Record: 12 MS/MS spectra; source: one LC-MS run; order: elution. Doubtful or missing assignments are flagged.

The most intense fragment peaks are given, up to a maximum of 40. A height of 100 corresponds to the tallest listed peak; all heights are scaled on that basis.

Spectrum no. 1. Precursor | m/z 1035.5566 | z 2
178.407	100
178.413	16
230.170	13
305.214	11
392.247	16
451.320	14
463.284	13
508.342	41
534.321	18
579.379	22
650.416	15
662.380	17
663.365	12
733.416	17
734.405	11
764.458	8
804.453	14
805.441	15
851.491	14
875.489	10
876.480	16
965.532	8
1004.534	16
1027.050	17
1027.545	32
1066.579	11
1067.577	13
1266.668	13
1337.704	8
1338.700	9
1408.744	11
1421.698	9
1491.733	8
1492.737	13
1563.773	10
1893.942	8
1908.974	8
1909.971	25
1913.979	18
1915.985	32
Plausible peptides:
1. [+304.2071]-SAAQAAAQ[+0.9840]TNSNAAGK[+304.2071] - 0.98
Modifications: a TMTpro tag on the N-terminus, deamidation on Q8 and a TMTpro tag on K16
Theoretical neutral mass: 2069.0998 Da
Bonds covered: 15 of 15
Source protein: SERPINE1 mRNA-binding protein 1 (SERBP1, Q8NC51)
Neutral mass: 2069.099 Da
Ions assigned:
178.407	100	?
178.413	16	?
230.170	13	?
305.214	11	whole tag
392.247	16	b1
451.320	14	y1
463.284	13	b2
508.342	41	y2
534.321	18	b3
579.379	22	y3
650.416	15	y4
662.380	17	b4
663.365	12	?
733.416	17	b5
734.405	11	?
764.458	8	y5
804.453	14	b6
805.441	15	?
851.491	14	y6
875.489	10	b7
876.480	16	?
965.532	8	y7
1004.534	16	b8
1027.050	17	parent-NH3 2+
1027.545	32	parent-NH3 2+ 13C
1066.579	11	y8
1067.577	13	y8 13C
1266.668	13	y10
1337.704	8	y11
1338.700	9	y11 13C
1408.744	11	y12
1421.698	9	?
1491.733	8	b13
1492.737	13	b13 13C
1563.773	10	?
1893.942	8	?
1908.974	8	?
1909.971	25	?
1913.979	18	?
1915.985	32	?

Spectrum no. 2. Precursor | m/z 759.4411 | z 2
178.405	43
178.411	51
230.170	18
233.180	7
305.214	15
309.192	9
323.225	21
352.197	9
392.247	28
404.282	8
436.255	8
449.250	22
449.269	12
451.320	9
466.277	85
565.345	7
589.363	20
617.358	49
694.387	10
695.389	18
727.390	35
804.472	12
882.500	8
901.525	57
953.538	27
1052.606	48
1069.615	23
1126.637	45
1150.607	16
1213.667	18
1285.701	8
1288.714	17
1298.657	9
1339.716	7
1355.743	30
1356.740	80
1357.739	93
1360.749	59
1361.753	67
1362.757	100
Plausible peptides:
1. [+304.2071]-SGPAPPAAVPPPR - 0.99
Modifications: a TMTpro tag on the N-terminus
Theoretical neutral mass: 1516.8687 Da
Bonds covered: 7 of 12
Source protein: Egl nine homolog 1 (EGLN1, Q9GZT9)
Neutral mass: 1516.868 Da
Ions assigned:
178.405	43	?
178.411	51	?
230.170	18	?
233.180	7	?
305.214	15	whole tag
309.192	9	?
323.225	21	?
352.197	9	y3-NH3
392.247	28	b1
404.282	8	?
436.255	8	internal-PPAAV
449.250	22	y4-NH3
449.269	12	b2
451.320	9	?
466.277	85	y4
565.345	7	y5
589.363	20	a4
617.358	49	b4
694.387	10	?
695.389	18	?
727.390	35	?
804.472	12	y8
882.500	8	b7
901.525	57	y9
953.538	27	b8
1052.606	48	b9
1069.615	23	y11
1126.637	45	y12
1150.607	16	?
1213.667	18	?
1285.701	8	?
1288.714	17	?
1298.657	9	?
1339.716	7	?
1355.743	30	?
1356.740	80	?
1357.739	93	?
1360.749	59	?
1361.753	67	?
1362.757	100	?

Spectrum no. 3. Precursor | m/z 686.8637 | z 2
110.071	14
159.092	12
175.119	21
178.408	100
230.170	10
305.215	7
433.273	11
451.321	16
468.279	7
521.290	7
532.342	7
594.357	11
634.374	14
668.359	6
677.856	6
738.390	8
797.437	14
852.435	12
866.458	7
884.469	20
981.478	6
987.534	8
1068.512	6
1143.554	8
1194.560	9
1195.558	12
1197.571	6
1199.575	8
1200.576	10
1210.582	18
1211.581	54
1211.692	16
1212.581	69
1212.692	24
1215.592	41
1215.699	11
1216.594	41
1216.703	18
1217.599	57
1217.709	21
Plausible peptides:
1. [+304.2071]-SELYSWQR - 0.99
Modifications: a TMTpro tag on the N-terminus
Theoretical neutral mass: 1371.7108 Da
Bonds covered: 6 of 7
Source protein: Isoleucine--tRNA ligase, mitochondrial (IARS2, Q9NSE4)
Neutral mass: 1371.713 Da
Ions assigned:
110.071	14	?
159.092	12	immonium W
175.119	21	y1
178.408	100	?
230.170	10	?
305.215	7	whole tag
433.273	11	?
451.321	16	?
468.279	7	?
521.290	7	b2
532.342	7	?
594.357	11	?
634.374	14	b3
668.359	6	?
677.856	6	parent-H2O 2+
738.390	8	?
797.437	14	b4
852.435	12	y6
866.458	7	b5-H2O
884.469	20	b5
981.478	6	y7
987.534	8	?
1068.512	6	?
1143.554	8	?
1194.560	9	?
1195.558	12	?
1197.571	6	?
1199.575	8	?
1200.576	10	?
1210.582	18	?
1211.581	54	?
1211.692	16	?
1212.581	69	?
1212.692	24	?
1215.592	41	?
1215.699	11	?
1216.594	41	?
1216.703	18	?
1217.599	57	?
1217.709	21	?

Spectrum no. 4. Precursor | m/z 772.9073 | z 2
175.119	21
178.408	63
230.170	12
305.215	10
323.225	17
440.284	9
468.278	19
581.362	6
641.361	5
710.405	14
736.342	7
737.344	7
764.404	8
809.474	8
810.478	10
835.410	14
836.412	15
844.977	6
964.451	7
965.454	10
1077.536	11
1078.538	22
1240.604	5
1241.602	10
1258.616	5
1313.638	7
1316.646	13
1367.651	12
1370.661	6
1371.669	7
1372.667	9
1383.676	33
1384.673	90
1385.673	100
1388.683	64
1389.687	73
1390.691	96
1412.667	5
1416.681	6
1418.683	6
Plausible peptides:
1. [+304.2071]-YLEVSGC[+57.0215]GSLR - 0.90
Modifications: a TMTpro tag on the N-terminus and carbamidomethylation on C7
Theoretical neutral mass: 1543.7989 Da
Bonds covered: 5 of 10
Source protein: Leucine-rich repeat-containing protein 47 (LRRC47, Q8N1G4)
Neutral mass: 1543.800 Da
Ions assigned:
175.119	21	y1
178.408	63	?
230.170	12	?
305.215	10	whole tag
323.225	17	?
440.284	9	a1
468.278	19	b1
581.362	6	b2
641.361	5	?
710.405	14	b3
736.342	7	y7
737.344	7	?
764.404	8	?
809.474	8	b4
810.478	10	?
835.410	14	y8
836.412	15	?
844.977	6	?
964.451	7	y9
965.454	10	?
1077.536	11	y10
1078.538	22	?
1240.604	5	?
1241.602	10	?
1258.616	5	?
1313.638	7	?
1316.646	13	?
1367.651	12	?
1370.661	6	?
1371.669	7	?
1372.667	9	?
1383.676	33	?
1384.673	90	?
1385.673	100	?
1388.683	64	?
1389.687	73	?
1390.691	96	?
1412.667	5	?
1416.681	6	?
1418.683	6	?

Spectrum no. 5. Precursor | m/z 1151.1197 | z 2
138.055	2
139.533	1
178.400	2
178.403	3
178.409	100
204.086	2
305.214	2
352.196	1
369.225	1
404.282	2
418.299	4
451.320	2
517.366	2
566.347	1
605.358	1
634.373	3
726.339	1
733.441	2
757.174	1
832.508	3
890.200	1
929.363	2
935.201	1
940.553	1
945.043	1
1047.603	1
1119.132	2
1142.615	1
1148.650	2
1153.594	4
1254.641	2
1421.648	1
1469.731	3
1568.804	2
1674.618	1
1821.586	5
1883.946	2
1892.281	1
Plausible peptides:
1. [+304.2071]-ISEVVSQTPASTTQAGAPPR - 0.90
Modifications: a TMTpro tag on the N-terminus
Theoretical neutral mass: 2300.2297 Da
Bonds covered: 7 of 19
Source protein: Calpastatin (CAST, P20810)
Neutral mass: 2300.225 Da
Ions assigned:
138.055	2	?
139.533	1	?
178.400	2	?
178.403	3	?
178.409	100	?
204.086	2	?
305.214	2	whole tag
352.196	1	y3-NH3
369.225	1	y3
404.282	2	?
418.299	4	b1
451.320	2	?
517.366	2	?
566.347	1	?
605.358	1	?
634.373	3	b3
726.339	1	?
733.441	2	b4
757.174	1	?
832.508	3	b5
890.200	1	?
929.363	2	?
935.201	1	?
940.553	1	?
945.043	1	?
1047.603	1	b7
1119.132	2	?
1142.615	1	parent-NH3 2+
1148.650	2	b8
1153.594	4	y12
1254.641	2	y13
1421.648	1	?
1469.731	3	y15
1568.804	2	y16
1674.618	1	?
1821.586	5	?
1883.946	2	y19
1892.281	1	?

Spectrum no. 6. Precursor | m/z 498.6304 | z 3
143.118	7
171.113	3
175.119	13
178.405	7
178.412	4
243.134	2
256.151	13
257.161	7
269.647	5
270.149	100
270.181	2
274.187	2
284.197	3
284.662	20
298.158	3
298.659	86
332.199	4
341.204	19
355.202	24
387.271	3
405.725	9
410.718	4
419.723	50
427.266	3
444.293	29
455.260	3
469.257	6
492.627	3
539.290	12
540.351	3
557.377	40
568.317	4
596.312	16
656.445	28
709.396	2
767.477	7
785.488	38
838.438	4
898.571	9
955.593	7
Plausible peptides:
1. [+304.2071]-D[-18.0106]HGLEVLGLVR - 0.90
Modifications: a TMTpro tag on the N-terminus and dehydration on D1
Theoretical neutral mass: 1492.8687 Da
Bonds covered: 9 of 10
Neutral mass: 1492.869 Da
Ions assigned:
143.118	7	internal-GL-CO
171.113	3	internal-GL
175.119	13	y1
178.405	7	?
178.412	4	?
243.134	2	internal-LE
256.151	13	?
257.161	7	y2-NH3
269.647	5	?
270.149	100	b2 2+
270.181	2	internal-VLG
274.187	2	y2
284.197	3	internal-LGL
284.662	20	?
298.158	3	?
298.659	86	b3 2+
332.199	4	?
341.204	19	?
355.202	24	b4 2+
387.271	3	y3
405.725	9	?
410.718	4	b5-H2O 2+
419.723	50	b5 2+
427.266	3	y4-NH3
444.293	29	y4
455.260	3	?
469.257	6	b6 2+
492.627	3	parent-H2O 3+
539.290	12	b2
540.351	3	y5-NH3
557.377	40	y5
568.317	4	a3
596.312	16	b3
656.445	28	y6
709.396	2	b4
767.477	7	y7-H2O
785.488	38	y7
838.438	4	b5
898.571	9	y8
955.593	7	y9

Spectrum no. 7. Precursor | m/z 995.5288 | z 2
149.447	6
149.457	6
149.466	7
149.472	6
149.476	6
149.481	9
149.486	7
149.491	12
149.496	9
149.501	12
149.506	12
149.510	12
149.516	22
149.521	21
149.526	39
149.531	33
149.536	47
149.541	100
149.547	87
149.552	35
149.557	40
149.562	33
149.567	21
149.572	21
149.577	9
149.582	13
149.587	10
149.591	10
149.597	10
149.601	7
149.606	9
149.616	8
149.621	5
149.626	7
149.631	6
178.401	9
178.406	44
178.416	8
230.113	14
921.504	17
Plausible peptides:
1. [+304.2071]-SM[+15.9949]VSPVPSPTGTISVPN - 0.50
2. none of these - 0.50
Neutral mass: 1989.043 Da
Ions assigned:
149.447	6	?
149.457	6	?
149.466	7	?
149.472	6	?
149.476	6	?
149.481	9	?
149.486	7	?
149.491	12	?
149.496	9	?
149.501	12	?
149.506	12	?
149.510	12	?
149.516	22	?
149.521	21	?
149.526	39	?
149.531	33	?
149.536	47	?
149.541	100	?
149.547	87	?
149.552	35	?
149.557	40	?
149.562	33	?
149.567	21	?
149.572	21	?
149.577	9	?
149.582	13	?
149.587	10	?
149.591	10	?
149.597	10	?
149.601	7	?
149.606	9	?
149.616	8	?
149.621	5	?
149.626	7	?
149.631	6	?
178.401	9	?
178.406	44	?
178.416	8	?
230.113	14	y2
921.504	17	b6

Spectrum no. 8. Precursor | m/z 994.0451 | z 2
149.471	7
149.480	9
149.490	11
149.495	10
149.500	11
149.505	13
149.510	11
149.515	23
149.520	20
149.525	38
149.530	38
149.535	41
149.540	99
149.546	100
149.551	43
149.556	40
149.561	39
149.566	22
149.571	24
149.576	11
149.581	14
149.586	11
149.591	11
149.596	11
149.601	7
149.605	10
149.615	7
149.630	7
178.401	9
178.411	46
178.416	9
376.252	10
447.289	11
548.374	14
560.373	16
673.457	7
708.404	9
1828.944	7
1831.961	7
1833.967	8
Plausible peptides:
1. [+304.2071]-AALINFTEDC[+57.0215]PK[+304.2071] - 0.75
2. none of these - 0.25
Neutral mass: 1986.076 Da
Ions assigned:
149.471	7	?
149.480	9	?
149.490	11	?
149.495	10	?
149.500	11	?
149.505	13	?
149.510	11	?
149.515	23	?
149.520	20	?
149.525	38	?
149.530	38	?
149.535	41	?
149.540	99	?
149.546	100	?
149.551	43	?
149.556	40	?
149.561	39	?
149.566	22	?
149.571	24	?
149.576	11	?
149.581	14	?
149.586	11	?
149.591	11	?
149.596	11	?
149.601	7	?
149.605	10	?
149.615	7	?
149.630	7	?
178.401	9	?
178.411	46	?
178.416	9	?
376.252	10	b1
447.289	11	b2
548.374	14	y2
560.373	16	b3
673.457	7	b4
708.404	9	y3
1828.944	7	?
1831.961	7	?
1833.967	8	?

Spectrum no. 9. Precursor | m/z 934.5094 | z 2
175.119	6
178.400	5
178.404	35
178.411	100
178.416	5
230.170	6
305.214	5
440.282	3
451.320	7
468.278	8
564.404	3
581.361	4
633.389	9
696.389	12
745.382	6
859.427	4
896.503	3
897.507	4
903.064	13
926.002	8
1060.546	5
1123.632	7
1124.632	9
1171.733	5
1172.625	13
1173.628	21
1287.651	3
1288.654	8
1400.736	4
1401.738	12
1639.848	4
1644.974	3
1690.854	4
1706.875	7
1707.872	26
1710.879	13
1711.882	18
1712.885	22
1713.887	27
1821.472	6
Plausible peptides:
1. [+304.2071]-YLDLSLNPSGEVTR - 0.99
Modifications: a TMTpro tag on the N-terminus
Theoretical neutral mass: 1867.0012 Da
Bonds covered: 7 of 13
Source protein: CD166 antigen (ALCAM, Q13740)
Neutral mass: 1867.004 Da
Ions assigned:
175.119	6	y1
178.400	5	?
178.404	35	?
178.411	100	?
178.416	5	?
230.170	6	?
305.214	5	whole tag
440.282	3	a1
451.320	7	?
468.278	8	b1
564.404	3	?
581.361	4	b2
633.389	9	?
696.389	12	b3
745.382	6	y7
859.427	4	y8
896.503	3	b5
897.507	4	?
903.064	13	?
926.002	8	parent-NH3 2+
1060.546	5	?
1123.632	7	b7
1124.632	9	b7 13C
1171.733	5	?
1172.625	13	y11
1173.628	21	?
1287.651	3	y12
1288.654	8	?
1400.736	4	y13
1401.738	12	?
1639.848	4	?
1644.974	3	?
1690.854	4	?
1706.875	7	?
1707.872	26	?
1710.879	13	?
1711.882	18	?
1712.885	22	?
1713.887	27	?
1821.472	6	?

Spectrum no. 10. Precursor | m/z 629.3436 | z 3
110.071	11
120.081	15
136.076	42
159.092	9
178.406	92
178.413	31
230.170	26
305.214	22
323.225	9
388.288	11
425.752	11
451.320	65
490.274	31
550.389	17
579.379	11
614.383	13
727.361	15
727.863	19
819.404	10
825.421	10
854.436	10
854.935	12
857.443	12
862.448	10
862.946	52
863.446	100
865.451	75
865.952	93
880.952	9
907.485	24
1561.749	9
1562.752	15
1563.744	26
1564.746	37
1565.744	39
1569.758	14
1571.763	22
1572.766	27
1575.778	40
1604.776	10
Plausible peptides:
1. [+304.2071]-TSIWDETLYK[+304.2071], carrying a sodium ion in place of a proton (+21.982 Da) at an undetermined site - 0.30
2. none of these - 0.70
Neutral mass: 1885.009 Da
Ions assigned:
110.071	11	?
120.081	15	?
136.076	42	immonium Y
159.092	9	immonium W
178.406	92	?
178.413	31	?
230.170	26	?
305.214	22	whole tag
323.225	9	?
388.288	11	?
425.752	11	?
451.320	65	y1
490.274	31	y5 2+
550.389	17	?
579.379	11	?
614.383	13	y2
727.361	15	?
727.863	19	?
819.404	10	?
825.421	10	?
854.436	10	?
854.935	12	?
857.443	12	?
862.448	10	?
862.946	52	?
863.446	100	?
865.451	75	?
865.952	93	?
880.952	9	?
907.485	24	b5
1561.749	9	?
1562.752	15	?
1563.744	26	?
1564.746	37	?
1565.744	39	?
1569.758	14	?
1571.763	22	?
1572.766	27	?
1575.778	40	?
1604.776	10	?

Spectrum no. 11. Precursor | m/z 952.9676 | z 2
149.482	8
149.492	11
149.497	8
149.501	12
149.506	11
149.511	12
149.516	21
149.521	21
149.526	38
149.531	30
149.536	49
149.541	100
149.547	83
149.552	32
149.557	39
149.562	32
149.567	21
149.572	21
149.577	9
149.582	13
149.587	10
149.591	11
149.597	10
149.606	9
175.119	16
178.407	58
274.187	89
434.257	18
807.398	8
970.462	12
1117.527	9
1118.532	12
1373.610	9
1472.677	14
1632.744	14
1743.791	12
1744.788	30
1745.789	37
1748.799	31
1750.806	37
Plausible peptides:
1. [+304.2071]-EVC[+57.0215]NYFWNVDVR - 0.90
Modifications: a TMTpro tag on the N-terminus and carbamidomethylation on C3
Theoretical neutral mass: 1903.9212 Da
Bonds covered: 6 of 11
Source protein: Ceramide transfer protein (CERT1, Q9Y5P4)
Neutral mass: 1903.921 Da
Ions assigned:
149.482	8	?
149.492	11	?
149.497	8	?
149.501	12	?
149.506	11	?
149.511	12	?
149.516	21	?
149.521	21	?
149.526	38	?
149.531	30	?
149.536	49	?
149.541	100	?
149.547	83	?
149.552	32	?
149.557	39	?
149.562	32	?
149.567	21	?
149.572	21	?
149.577	9	?
149.582	13	?
149.587	10	?
149.591	11	?
149.597	10	?
149.606	9	?
175.119	16	y1
178.407	58	?
274.187	89	y2
434.257	18	b1
807.398	8	b4
970.462	12	b5
1117.527	9	b6
1118.532	12	?
1373.610	9	?
1472.677	14	?
1632.744	14	?
1743.791	12	?
1744.788	30	?
1745.789	37	?
1748.799	31	?
1750.806	37	?

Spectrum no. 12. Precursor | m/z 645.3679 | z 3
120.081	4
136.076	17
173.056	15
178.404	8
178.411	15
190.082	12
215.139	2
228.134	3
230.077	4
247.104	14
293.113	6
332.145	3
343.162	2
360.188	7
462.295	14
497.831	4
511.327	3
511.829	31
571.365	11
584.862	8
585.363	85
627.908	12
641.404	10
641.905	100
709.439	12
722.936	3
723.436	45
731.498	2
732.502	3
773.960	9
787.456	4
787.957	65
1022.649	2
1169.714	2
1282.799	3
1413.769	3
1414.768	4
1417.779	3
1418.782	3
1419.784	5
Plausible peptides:
1. [+304.2071]-K[+304.2071]GEVFLYEIGGN - 0.99
Modifications: a TMTpro tag on the N-terminus and a TMTpro tag on K1
Theoretical neutral mass: 1933.0806 Da
Bonds covered: 8 of 11
Source protein: Rho GTPase-activating protein 18 (ARHGAP18, Q8N392)
Neutral mass: 1933.082 Da
Ions assigned:
120.081	4	immonium F
136.076	17	immonium Y
173.056	15	y2-NH3
178.404	8	?
178.411	15	?
190.082	12	y2
215.139	2	?
228.134	3	internal-IGG
230.077	4	y3-NH3
247.104	14	y3
293.113	6	internal-YE
332.145	3	?
343.162	2	y4-NH3
360.188	7	y4
462.295	14	b3 2+
497.831	4	?
511.327	3	?
511.829	31	b4 2+
571.365	11	?
584.862	8	?
585.363	85	b5 2+
627.908	12	?
641.404	10	?
641.905	100	b6 2+
709.439	12	?
722.936	3	?
723.436	45	b7 2+
731.498	2	?
732.502	3	?
773.960	9	?
787.456	4	?
787.957	65	b8 2+
1022.649	2	b4
1169.714	2	b5
1282.799	3	b6
1413.769	3	?
1414.768	4	?
1417.779	3	?
1418.782	3	?
1419.784	5	?

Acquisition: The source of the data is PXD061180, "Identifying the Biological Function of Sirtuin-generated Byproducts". Sample from Homo sapiens. The sample: strain: HCT116; material: cell lysate; extract: soluble fraction after 48-58 °C heat gradient; multiplexed treatments: water control, O-acetyl-ADP-ribose, ADP-ribose, nicotinamide, NAD, AMP (1 mM each). For digestion, trypsin was used. The fragmentation method was HCD, and the measurements were made on Orbitrap Fusion Lumos.